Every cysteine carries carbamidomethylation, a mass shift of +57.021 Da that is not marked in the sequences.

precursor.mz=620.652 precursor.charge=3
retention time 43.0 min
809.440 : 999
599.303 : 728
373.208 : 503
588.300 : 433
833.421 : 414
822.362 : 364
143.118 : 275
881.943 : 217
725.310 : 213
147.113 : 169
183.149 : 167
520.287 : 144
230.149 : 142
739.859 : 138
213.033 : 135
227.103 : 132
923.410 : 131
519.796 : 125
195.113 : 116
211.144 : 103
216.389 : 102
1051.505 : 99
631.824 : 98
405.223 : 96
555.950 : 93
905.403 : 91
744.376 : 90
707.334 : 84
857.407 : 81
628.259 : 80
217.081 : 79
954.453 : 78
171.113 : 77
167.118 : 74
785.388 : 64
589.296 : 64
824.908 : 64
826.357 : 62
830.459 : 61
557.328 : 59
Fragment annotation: 147.113 = y1 +K; 373.208 = y3 +PE; 599.303 = y5 +PE; 809.440 = y7 +PI; 405.223 = y7^2+; 519.796 = y9^2+ +TK; 833.421 = y15^2+; 555.950 = y15^3+; 881.943 = y16^2+ +P; 588.300 = y16^3+; 195.113 = b2 +PP; 707.334 = b7; 822.362 = b8 +D; 923.410 = b9 +T; 1051.505 = b10 +K; 744.376 = b14^2+; 824.908 = y15-NH3^2+; 905.403 = b9-H2O; 167.118 = a2; 183.149 = internal-PI-CO; 211.144 = internal-PI; 217.081 = internal-DT; 227.103 = internal-PE; 230.149 = internal-TK; 628.259 = internal-PGQTED
Call: PPPGQTEDTKPIPEPEK
Confidence: 99%
Formula: C82H130N20O29
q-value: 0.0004
Neutral mass: 1858.934 Da
Residues whose order the peaks leave open: P3-E7, P11-I12, P13-E14, P15-E16

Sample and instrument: Species: Bos taurus. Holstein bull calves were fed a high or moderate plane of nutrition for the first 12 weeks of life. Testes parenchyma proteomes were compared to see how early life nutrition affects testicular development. Sample details: material: testes parenchyma. Proteolytic enzyme: trypsin. The peptide ions were fragmented by HCD; the mass spectrometer was Q Exactive.